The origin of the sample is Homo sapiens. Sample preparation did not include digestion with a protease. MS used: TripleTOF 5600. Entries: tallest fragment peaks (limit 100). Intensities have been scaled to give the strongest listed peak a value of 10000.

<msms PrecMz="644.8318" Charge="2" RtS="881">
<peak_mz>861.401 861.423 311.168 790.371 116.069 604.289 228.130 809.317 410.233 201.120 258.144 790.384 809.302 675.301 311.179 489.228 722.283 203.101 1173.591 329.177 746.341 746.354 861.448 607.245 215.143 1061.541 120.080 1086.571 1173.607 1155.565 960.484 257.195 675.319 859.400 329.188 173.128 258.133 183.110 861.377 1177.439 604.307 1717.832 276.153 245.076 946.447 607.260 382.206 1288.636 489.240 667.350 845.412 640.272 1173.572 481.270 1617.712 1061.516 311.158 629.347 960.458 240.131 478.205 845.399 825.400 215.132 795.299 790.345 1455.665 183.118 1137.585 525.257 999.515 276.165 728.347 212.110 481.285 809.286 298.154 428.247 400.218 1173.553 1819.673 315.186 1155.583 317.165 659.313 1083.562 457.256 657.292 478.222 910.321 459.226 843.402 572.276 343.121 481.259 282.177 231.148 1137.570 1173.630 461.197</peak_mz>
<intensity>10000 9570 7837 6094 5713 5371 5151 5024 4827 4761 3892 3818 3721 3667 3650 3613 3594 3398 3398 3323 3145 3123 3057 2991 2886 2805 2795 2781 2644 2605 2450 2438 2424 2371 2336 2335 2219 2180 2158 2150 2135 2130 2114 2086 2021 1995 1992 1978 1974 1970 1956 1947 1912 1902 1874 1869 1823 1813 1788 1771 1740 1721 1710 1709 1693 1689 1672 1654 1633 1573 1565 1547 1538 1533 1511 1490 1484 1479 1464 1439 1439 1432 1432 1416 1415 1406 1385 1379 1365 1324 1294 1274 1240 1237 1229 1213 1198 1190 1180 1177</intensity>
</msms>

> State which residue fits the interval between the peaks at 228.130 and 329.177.
Here the gap is 101.047, a match for threonine (T) with its residue mass of 101.048.

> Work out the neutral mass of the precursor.
M = (m/z − 1.00728) × 2 = 1287.649 Da.

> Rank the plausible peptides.
GAVTVAWKADSSP (confidence 99%)

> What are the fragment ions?
- 116.069: y1
- 203.101: y2
- 228.130: b3
- 311.168: b4-H2O
- 329.177: b4
- 410.233: b5-H2O
- 428.247: b5
- 481.270: b6-H2O
- 572.276: y11-NH3++
- 604.289: y6
- 667.350: b7-H2O
- 790.371: y7
- 843.402: y8-H2O
- 861.401: y8
- 960.484: y9
- 999.515: b10
- 1061.516: y10
- 1086.571: b11
- 1155.583: b12-H2O
- 1173.591: b12
- 1288.636: prec

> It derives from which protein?
Immunoglobulin lambda constant 2 (IGLC2, P0DOY2), residues 36 to 48; the same sequence is also encoded elsewhere (other genes: 1).

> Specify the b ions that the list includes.
b3, b4, b5, b10, b11 and b12.

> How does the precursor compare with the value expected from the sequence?
Referenced to the computed m/z of 644.8302, the error is +2.4 ppm.

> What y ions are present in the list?
y1, y2, y6, y7, y8, y9 and y10.